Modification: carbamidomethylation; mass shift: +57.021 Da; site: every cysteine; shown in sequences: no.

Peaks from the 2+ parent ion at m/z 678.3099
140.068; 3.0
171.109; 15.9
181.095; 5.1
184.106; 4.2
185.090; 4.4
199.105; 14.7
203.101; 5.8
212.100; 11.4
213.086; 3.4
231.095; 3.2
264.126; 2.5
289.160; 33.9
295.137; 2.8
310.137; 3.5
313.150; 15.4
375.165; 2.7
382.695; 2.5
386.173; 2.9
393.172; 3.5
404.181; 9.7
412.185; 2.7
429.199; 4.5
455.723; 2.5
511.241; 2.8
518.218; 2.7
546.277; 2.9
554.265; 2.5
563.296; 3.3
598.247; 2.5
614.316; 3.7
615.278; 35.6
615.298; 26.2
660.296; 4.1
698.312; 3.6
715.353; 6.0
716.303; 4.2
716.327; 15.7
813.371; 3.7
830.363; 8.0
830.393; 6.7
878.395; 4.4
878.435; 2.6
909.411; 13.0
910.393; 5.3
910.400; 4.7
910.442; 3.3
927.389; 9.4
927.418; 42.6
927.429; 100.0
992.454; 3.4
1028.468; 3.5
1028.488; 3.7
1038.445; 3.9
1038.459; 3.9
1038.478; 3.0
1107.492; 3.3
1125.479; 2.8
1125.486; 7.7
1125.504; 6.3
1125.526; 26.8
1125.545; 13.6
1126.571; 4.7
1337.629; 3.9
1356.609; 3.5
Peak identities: 289.160 -> y3, 404.181 -> y4, 518.218 -> y5, 615.278 -> y6, 716.327 -> y7, 830.363 -> y8, 927.429 -> y9, 1028.468 -> y10, 1125.526 -> y11, 231.095 -> b2, 429.199 -> b4, 386.173 -> y4-H2O, 598.247 -> y6-NH3, 698.312 -> y7-H2O, 909.411 -> y9-H2O, 910.400 -> y9-NH3, 1107.492 -> y11-H2O, 554.265 -> y11-H2O^2+, 213.086 -> b2-H2O, 310.137 -> b3-H2O, 203.101 -> a2, 181.095 -> int(TP-H2O), 184.106 -> int(PN-CO), 199.105 -> int(TP), 212.100 -> int(PN), 295.137 -> int(TPN-H2O), 313.150 -> int(TPN)
Leading candidate: ETPTPNTPNDGGR
Confidence: 99%
Modifications: none
Formula: C54H86N18O23
Theoretical neutral mass: 1354.6113 Da
Intensity explained: 60%
Cleavages seen: 9 of 12
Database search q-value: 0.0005
Precursor neutral mass: 1354.605 Da
Order taken from the database: E1-T2, G11-R13

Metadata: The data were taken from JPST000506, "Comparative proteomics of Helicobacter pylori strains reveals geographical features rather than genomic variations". Sample details: organism: Helicobacter pylori. The protease here was trypsin.